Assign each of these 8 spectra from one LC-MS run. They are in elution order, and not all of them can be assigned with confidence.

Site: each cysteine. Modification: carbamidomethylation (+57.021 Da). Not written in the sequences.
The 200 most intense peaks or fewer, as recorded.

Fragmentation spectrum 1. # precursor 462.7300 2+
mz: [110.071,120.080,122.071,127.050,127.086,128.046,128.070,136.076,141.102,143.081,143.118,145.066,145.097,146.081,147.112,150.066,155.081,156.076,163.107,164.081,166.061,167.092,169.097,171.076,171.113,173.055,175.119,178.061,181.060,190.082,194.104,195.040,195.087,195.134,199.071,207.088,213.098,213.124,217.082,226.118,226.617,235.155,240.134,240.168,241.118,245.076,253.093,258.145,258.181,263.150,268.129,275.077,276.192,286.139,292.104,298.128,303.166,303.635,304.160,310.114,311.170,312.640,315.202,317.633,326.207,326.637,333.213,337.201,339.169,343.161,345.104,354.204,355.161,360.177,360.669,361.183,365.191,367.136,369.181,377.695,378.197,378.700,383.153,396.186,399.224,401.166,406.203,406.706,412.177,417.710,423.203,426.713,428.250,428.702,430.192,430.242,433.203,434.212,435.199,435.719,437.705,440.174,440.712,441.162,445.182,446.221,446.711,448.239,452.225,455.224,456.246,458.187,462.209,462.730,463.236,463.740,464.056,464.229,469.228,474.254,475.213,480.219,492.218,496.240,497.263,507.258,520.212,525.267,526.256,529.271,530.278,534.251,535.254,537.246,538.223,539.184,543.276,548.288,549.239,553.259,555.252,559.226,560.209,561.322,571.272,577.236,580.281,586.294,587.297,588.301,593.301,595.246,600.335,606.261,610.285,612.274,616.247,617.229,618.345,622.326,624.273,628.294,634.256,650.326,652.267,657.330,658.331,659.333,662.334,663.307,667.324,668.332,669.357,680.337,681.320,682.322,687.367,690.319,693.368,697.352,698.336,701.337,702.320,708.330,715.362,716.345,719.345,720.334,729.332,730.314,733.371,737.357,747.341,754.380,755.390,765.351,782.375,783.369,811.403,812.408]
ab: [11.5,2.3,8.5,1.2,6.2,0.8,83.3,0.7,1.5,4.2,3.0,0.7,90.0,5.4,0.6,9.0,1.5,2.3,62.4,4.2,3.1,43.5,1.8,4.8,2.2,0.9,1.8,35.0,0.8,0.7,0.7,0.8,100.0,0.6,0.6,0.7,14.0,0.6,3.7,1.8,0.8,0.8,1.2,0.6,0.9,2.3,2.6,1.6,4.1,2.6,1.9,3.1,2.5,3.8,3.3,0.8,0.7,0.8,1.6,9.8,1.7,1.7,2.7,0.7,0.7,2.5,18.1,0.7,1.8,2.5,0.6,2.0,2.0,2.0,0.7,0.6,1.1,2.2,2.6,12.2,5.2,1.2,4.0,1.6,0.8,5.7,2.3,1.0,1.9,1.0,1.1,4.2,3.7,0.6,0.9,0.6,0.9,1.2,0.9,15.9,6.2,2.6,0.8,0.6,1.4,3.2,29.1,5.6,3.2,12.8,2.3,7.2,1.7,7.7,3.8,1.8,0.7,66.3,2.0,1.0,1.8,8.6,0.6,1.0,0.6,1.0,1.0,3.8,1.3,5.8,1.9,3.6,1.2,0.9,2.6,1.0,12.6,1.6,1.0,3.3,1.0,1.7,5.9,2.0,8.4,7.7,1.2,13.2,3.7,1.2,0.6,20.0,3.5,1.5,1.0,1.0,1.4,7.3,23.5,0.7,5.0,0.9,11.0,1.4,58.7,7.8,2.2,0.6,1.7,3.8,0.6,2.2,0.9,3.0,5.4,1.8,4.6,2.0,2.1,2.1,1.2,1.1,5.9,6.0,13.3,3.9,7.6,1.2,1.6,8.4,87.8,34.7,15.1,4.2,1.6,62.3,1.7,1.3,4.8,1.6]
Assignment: none found

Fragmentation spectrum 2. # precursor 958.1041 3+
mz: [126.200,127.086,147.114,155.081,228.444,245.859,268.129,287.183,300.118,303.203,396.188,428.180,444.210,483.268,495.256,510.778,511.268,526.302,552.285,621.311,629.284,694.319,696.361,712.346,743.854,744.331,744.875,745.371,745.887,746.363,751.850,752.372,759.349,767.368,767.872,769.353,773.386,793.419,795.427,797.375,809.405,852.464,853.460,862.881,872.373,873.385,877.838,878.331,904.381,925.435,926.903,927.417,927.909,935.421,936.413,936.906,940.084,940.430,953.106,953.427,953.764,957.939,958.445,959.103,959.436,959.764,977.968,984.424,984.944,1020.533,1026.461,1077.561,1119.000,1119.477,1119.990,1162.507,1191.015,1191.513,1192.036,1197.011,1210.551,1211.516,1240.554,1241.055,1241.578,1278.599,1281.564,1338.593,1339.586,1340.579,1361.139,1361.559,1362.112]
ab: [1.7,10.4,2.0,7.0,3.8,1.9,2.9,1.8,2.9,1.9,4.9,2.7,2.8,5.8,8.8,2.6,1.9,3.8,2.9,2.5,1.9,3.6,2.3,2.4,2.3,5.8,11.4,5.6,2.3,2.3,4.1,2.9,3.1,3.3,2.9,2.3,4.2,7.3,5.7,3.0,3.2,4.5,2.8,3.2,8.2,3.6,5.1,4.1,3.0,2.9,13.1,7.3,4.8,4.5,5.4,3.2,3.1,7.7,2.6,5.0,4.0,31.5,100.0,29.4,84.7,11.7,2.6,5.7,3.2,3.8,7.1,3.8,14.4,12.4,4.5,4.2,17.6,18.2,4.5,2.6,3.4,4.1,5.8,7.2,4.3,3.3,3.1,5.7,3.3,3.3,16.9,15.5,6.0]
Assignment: none found

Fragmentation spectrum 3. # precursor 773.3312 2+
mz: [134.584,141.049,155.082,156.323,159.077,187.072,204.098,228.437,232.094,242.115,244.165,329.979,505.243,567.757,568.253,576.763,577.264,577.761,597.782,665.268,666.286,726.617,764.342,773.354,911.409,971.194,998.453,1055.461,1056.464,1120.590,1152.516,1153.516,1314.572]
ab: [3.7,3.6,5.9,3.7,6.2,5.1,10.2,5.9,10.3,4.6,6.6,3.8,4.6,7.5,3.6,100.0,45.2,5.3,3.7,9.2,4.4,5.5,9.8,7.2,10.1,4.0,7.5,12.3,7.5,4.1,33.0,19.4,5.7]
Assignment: no confident match

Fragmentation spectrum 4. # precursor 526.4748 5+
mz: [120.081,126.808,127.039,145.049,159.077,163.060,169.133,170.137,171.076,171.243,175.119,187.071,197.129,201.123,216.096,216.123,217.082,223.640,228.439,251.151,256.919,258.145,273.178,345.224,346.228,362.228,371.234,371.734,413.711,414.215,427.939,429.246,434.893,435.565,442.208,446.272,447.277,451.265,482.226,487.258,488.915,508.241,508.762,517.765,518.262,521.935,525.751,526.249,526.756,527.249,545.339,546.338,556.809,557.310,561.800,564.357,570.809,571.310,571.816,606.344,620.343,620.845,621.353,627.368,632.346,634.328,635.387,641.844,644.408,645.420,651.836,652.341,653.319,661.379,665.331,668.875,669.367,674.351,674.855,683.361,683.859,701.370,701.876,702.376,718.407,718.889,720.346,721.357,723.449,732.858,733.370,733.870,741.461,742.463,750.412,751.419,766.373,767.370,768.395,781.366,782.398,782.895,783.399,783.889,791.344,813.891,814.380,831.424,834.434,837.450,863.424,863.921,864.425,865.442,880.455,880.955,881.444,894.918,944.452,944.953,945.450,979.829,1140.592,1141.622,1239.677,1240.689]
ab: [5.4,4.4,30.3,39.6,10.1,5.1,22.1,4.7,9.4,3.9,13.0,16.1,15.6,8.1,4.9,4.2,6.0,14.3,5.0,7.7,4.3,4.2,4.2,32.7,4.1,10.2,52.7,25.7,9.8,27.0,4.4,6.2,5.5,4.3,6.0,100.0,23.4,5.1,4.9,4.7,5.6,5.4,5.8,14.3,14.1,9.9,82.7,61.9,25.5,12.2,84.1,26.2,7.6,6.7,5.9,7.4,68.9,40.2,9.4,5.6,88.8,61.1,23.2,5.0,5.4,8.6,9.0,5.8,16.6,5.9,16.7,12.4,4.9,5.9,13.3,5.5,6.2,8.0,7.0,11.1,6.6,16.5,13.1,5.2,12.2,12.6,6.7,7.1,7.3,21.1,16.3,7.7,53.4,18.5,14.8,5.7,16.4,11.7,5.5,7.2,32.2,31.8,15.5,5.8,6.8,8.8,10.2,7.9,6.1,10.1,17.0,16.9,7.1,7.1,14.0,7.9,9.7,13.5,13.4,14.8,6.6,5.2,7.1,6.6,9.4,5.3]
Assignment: unassigned

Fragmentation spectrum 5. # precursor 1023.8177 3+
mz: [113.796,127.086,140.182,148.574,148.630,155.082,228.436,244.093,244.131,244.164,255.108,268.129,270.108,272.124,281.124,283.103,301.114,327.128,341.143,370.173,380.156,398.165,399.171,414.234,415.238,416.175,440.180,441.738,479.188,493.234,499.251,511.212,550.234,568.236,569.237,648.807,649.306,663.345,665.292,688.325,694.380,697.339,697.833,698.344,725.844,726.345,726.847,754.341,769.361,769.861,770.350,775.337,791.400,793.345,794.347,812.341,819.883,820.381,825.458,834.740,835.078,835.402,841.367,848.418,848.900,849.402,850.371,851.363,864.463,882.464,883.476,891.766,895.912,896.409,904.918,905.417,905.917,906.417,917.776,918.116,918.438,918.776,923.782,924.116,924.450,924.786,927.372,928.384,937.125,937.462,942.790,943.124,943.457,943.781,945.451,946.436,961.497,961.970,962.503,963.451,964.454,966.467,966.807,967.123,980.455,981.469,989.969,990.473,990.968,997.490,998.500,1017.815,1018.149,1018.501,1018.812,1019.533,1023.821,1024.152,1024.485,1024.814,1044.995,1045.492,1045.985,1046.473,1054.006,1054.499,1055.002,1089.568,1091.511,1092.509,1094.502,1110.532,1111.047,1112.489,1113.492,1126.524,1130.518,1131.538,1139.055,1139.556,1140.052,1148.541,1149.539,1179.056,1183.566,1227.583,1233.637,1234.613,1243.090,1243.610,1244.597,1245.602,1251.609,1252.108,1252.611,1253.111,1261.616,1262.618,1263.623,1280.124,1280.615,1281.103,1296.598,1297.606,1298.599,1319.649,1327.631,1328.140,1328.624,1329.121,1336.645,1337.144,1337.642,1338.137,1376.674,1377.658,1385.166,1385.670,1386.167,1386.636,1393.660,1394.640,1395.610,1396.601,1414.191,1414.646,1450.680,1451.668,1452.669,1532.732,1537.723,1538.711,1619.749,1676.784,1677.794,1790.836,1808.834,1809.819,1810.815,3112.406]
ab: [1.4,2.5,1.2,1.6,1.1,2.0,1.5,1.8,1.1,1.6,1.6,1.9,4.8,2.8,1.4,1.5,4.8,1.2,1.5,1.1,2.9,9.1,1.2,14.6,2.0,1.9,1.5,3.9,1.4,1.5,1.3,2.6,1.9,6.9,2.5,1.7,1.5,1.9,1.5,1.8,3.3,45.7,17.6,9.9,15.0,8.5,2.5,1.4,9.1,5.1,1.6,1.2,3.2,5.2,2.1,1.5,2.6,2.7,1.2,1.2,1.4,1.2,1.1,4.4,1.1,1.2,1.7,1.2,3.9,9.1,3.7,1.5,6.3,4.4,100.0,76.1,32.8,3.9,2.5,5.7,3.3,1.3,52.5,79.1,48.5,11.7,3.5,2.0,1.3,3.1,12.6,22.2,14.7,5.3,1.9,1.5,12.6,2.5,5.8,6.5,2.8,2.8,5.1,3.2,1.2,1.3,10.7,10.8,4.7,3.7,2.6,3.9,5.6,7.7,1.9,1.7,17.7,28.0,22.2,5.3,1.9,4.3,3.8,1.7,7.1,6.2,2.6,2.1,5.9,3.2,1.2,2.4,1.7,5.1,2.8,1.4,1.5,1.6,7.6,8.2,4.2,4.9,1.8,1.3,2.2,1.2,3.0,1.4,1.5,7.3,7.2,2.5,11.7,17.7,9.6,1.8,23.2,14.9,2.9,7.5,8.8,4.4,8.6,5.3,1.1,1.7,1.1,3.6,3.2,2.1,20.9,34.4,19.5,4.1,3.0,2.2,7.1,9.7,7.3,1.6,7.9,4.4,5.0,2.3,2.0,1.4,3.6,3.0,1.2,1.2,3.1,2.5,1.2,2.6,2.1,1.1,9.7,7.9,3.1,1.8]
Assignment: unknown

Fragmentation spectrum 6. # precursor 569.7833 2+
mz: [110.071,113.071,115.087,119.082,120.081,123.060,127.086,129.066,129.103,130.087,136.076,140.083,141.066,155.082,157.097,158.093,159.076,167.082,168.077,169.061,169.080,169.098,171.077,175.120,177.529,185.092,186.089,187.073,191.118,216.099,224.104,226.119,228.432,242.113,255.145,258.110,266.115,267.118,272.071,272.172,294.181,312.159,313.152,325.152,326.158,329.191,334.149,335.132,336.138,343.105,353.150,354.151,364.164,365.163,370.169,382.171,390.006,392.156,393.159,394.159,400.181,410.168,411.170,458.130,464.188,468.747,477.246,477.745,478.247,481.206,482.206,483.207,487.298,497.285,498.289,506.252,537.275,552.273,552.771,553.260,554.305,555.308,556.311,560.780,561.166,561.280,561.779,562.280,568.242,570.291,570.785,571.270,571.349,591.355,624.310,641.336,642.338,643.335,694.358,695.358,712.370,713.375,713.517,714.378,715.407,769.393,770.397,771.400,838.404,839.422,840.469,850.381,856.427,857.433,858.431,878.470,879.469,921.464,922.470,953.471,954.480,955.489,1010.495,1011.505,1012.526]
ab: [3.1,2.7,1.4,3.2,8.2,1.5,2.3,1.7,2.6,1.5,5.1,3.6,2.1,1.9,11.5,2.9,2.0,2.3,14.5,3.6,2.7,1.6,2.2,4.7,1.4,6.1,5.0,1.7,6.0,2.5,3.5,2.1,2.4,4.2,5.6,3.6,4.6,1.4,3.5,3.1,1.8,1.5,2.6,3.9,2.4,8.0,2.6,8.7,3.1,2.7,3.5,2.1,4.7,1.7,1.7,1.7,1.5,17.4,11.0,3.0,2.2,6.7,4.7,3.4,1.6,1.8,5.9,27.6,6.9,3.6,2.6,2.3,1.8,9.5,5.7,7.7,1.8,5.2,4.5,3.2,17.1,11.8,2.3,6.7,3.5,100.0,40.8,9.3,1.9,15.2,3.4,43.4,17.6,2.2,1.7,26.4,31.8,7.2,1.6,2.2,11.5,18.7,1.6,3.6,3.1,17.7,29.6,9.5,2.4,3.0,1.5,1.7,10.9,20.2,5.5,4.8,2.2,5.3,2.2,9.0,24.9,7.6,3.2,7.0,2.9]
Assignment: no confident match

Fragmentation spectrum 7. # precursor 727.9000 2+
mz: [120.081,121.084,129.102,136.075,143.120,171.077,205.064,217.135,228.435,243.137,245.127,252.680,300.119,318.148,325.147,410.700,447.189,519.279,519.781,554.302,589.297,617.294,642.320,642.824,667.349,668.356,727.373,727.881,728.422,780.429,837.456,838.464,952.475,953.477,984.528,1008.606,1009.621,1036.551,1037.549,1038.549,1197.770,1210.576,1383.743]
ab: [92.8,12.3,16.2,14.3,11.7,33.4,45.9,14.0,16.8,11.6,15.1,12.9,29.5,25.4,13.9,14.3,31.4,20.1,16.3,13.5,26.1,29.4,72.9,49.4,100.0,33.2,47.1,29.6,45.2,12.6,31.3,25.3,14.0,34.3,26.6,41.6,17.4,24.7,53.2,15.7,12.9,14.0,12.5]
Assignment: unidentified

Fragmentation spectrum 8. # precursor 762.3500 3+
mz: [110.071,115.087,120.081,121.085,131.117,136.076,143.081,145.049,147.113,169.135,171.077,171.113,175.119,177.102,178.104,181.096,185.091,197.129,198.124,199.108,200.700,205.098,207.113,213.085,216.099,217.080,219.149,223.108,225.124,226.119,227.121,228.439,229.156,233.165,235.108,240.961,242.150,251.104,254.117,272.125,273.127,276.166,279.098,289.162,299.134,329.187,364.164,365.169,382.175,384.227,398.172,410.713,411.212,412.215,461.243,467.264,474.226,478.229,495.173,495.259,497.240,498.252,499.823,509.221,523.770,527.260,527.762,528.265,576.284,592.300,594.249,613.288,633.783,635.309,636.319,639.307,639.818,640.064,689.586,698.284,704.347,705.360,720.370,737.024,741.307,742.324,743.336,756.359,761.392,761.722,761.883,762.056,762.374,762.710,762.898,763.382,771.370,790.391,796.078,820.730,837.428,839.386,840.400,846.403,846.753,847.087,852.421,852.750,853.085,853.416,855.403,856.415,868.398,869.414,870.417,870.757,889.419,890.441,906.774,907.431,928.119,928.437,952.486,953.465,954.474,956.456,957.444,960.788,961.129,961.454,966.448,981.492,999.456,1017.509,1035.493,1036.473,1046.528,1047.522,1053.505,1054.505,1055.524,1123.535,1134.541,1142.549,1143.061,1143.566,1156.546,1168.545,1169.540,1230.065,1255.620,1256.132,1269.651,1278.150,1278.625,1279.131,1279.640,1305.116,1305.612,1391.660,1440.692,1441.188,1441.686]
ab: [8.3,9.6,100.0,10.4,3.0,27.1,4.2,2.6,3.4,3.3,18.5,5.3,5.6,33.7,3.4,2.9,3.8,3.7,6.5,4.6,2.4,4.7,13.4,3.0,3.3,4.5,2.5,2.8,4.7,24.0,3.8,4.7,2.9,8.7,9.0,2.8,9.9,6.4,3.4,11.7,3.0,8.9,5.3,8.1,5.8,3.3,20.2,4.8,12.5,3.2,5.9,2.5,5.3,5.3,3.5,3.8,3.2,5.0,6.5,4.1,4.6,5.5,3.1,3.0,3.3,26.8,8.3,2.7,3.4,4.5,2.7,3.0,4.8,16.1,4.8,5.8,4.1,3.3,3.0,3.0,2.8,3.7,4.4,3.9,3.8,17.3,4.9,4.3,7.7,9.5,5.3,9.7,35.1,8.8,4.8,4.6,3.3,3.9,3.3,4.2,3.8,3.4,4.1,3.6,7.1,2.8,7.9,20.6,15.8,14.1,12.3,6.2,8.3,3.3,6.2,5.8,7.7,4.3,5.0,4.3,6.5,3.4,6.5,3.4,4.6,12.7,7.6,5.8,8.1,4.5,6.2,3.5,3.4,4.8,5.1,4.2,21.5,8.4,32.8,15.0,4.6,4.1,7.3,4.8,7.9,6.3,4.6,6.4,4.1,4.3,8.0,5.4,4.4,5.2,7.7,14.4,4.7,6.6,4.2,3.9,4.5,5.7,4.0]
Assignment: unknown

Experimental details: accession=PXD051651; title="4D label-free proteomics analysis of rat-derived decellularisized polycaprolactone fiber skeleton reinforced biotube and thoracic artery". The sample was taken from Rattus norvegicus. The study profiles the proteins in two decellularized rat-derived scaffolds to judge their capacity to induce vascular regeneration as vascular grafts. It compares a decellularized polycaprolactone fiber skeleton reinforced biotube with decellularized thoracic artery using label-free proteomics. The sample: material: decellularized polycaprolactone fiber reinforced biotube. Digestion protease: trypsin. Mass spectrometer: Orbitrap Fusion. Fragmentation method: HCD.